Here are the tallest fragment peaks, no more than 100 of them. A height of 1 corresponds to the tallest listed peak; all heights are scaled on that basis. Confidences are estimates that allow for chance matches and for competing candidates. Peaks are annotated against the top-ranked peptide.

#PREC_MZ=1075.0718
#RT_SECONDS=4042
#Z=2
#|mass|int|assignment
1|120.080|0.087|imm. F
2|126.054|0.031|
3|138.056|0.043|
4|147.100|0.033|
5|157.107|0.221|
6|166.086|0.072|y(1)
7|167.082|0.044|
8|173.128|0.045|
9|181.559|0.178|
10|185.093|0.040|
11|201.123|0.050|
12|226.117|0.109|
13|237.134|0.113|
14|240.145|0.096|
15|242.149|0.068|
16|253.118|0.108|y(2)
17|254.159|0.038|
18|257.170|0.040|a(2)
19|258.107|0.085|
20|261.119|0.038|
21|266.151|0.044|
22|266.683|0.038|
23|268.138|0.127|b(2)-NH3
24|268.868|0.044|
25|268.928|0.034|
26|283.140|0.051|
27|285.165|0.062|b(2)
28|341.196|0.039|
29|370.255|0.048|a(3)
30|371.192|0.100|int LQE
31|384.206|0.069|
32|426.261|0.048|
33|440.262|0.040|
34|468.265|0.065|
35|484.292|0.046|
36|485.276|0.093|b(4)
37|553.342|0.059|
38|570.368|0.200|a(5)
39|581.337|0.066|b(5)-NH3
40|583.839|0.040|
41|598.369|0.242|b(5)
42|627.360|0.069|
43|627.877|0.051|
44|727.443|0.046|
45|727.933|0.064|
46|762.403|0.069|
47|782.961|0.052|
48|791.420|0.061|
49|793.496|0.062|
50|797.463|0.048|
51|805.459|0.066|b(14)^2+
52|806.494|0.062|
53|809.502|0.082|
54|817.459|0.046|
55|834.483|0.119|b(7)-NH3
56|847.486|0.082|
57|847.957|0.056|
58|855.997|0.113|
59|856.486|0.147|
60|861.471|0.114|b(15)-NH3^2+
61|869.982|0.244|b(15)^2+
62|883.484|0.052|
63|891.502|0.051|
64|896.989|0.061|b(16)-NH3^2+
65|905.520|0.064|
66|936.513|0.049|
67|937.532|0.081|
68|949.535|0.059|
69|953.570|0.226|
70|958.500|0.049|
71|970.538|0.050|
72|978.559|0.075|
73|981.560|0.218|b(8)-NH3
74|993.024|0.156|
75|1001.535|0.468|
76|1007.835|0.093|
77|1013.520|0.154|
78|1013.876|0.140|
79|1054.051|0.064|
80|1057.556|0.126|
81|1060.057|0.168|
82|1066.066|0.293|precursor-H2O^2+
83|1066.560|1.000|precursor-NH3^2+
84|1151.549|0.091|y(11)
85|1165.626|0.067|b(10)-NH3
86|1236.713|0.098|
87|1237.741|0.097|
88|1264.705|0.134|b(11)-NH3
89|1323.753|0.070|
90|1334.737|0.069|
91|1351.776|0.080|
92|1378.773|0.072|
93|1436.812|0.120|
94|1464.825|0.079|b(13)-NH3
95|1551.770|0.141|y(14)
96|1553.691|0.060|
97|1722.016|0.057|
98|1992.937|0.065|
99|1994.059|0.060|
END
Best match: RQLSLPRFPSVSLQEASSF (secure)
Chemical formula: C96H153N27O29
Theoretical neutral mass: 2148.1328 Da
Precursor mass error: -1.7 ppm
Intensity explained: 39%
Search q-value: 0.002
Protein's organism: Homo sapiens
Residues whose order the peaks leave open: R1-Q2, L3-S4, P6-F8, P9-Q14, A16-S17

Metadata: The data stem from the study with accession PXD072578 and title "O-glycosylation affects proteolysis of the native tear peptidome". organism=Homo sapiens. Tear proteins reduced (DTT) and alkylated (IAA), passed through 10 kDa filter; filtrate peptides desalted on Strata-X SPE; nanoLC on Ultimate3000 with Orbitrap Eclipse, HCD-product-dependent ETD/EThcD; Byonic search. Conditions of this sample: material: tear fluid; extract: endogenous peptides (10 kDa filtrate). Sample preparation did not include digestion with a protease. For these measurements the instrument was Orbitrap Eclipse and fragmentation was done by HCD.